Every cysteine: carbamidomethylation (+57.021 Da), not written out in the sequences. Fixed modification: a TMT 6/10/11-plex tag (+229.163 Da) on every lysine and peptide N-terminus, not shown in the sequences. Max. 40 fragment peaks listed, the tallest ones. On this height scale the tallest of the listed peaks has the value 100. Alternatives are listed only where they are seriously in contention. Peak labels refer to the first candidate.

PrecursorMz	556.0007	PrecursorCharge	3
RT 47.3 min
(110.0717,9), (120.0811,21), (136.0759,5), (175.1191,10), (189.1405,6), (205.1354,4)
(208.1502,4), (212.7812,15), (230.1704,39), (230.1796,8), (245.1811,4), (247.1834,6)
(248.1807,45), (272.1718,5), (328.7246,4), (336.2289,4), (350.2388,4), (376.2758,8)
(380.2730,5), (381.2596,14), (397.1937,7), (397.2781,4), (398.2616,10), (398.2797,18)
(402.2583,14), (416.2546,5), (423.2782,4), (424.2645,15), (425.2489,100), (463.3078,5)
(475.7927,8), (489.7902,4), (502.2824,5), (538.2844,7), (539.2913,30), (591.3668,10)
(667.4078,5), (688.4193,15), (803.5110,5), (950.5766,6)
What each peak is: 120.08 immonium F; 230.17 intact tag; 376.28 y1; 416.25 b5 2+; 463.31 y2; 489.79 b6 2+; 591.37 y4; 667.41 b4-NH3; 688.42 y5
Hits:
- RIGQFFPGASK [0.90]
Modified residues: only the fixed ones
Precursor mass error: +2.1 ppm
Precursor neutral mass: 1664.980 Da
Order not fixed by the main ion series: R1-F5, G8-A9

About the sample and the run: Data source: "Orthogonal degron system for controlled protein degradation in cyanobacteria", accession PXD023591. The sample was taken from Synechococcus elongatus PCC 7942 = FACHB-805. Conditions of this sample: strain: PCC 7942; method: TMT labelling, nanoLC-MS/MS Q Exactive HF-X, HCD DDA; mixed conditions: uninduced, 2 h induced, 4 h induced degron system (3 replicates each). The sample was digested using trypsin.